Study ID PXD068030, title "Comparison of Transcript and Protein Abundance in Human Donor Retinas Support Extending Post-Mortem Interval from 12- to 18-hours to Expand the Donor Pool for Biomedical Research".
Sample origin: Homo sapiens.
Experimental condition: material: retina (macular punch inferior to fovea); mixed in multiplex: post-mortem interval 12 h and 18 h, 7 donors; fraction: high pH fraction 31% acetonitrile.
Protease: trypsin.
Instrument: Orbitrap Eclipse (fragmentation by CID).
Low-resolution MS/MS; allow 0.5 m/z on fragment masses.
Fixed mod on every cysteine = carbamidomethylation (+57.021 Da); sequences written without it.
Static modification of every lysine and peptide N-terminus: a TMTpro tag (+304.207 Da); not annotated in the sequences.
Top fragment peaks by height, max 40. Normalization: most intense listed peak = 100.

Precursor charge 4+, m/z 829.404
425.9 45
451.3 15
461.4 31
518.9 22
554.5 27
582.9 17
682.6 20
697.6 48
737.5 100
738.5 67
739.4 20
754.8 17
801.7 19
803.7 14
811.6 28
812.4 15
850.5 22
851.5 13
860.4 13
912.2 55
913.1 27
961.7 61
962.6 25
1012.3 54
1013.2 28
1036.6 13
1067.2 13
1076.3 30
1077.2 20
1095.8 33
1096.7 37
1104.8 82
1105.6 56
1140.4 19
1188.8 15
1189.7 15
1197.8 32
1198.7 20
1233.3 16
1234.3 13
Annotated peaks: y14++ 912.2, y15++ 961.7, y16++ 1012.3, y17++ 1076.3, y18++ 1104.8, y19++ 1140.4, y20++ 1197.8, b4 737.5, b5 850.5, b7 1036.6, b7++ 518.9, b8++ 554.5, b11++ 697.6, b13++ 811.6, y17-H2O++ 1067.2, y20-H2O++ 1188.8, y21++ or b20-H2O++ 1233.3, b5 iso1 851.5
Matches:
1) FDGILADAGQTVENMSWMLVCDRPER - 90%
Modified residues: only the fixed ones; Molecular formula: C136[13C]7H225N37[15N]2O45S3; Theoretical neutral mass: 3313.5854 Da; Share of listed intensity explained: 53%; Cleavages seen: 10 of 25; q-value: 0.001; From protein: E3 ubiquitin-protein ligase HUWE1 (HUWE1, Q7Z6Z7); Observed mass: 3313.587 Da; Residues the ladder does not order: F1-I4, N14-R26